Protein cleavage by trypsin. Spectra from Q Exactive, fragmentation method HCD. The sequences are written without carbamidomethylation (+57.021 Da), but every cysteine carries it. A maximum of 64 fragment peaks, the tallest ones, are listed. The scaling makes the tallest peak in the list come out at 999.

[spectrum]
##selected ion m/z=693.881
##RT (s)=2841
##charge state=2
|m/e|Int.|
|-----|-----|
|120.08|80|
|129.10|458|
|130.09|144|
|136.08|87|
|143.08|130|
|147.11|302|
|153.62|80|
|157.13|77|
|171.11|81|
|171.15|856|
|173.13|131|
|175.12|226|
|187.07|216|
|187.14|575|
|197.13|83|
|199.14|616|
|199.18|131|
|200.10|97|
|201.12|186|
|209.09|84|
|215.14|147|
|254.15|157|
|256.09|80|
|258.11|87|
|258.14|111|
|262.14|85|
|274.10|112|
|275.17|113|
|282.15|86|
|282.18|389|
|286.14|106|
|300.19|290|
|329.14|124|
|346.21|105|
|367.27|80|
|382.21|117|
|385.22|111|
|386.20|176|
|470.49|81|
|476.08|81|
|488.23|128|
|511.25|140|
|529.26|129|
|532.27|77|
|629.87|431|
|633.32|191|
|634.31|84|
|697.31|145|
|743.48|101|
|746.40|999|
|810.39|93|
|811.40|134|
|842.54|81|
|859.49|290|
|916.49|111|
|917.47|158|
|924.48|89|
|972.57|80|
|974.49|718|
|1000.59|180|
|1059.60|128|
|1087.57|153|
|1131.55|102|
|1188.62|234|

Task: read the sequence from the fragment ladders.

The precursor is at m/z 693.881, its charge is 2+, and its neutral mass is 1385.747 Da.

y series read C-terminus first; origin at water plus a proton (19.018):
y1 147.11: +128.09 = K
y2 275.17: +128.06 = Q
y4 532.27: +257.10 = possibly A + W, or C(+57.02) + P, or E + Q
y5 633.32: +101.05 = T
y6 746.40: +113.08 = L/I
y8 917.47: +171.07 = possibly G + N
y9 974.49: +57.02 = G
y10 1087.57: +113.08 = L/I
y11 1188.62: +101.05 = T
Last y ion to MH+: 198.13 = possibly V + V

b ions in order from the N-terminus, measured from a proton (1.007):
b2 199.14: +198.13 = possibly V + V
b3 300.19: +101.05 = T

Putting the steps together: [gap 198.13]TLG[gap 171.07]LT[gap 257.10]QK. This is not a full sequence. Leu and Ile weigh the same, so both are written L.

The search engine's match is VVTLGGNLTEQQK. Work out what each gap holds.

Gap 198.13 -> VV (198.137)
Gap 171.07 -> GN (171.064)
Gap 257.10 -> EQ (257.101)
Its calculated mass is 1385.751 Da, and the precursor gives 1385.747.

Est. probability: 99%
Peak labels: 147.11: y1; 275.17: y2; 532.27: y4; 633.32: y5; 746.40: y6; 917.47: y8; 974.49: y9; 1087.57: y10; 1188.62: y11; 199.14: b2; 300.19: b3; 129.10: y1-H2O; 130.09: y1-NH3; 258.14: y2-NH3; 385.22: y3-H2O; 386.20: y3-NH3; 282.18: b3-H2O; 171.15: a2; 171.11: int LG; 173.13: int VT-CO; 187.14: int TL-CO; 197.13: int TL-H2O; 201.12: int VT; 215.14: int TL; 258.11: int EQ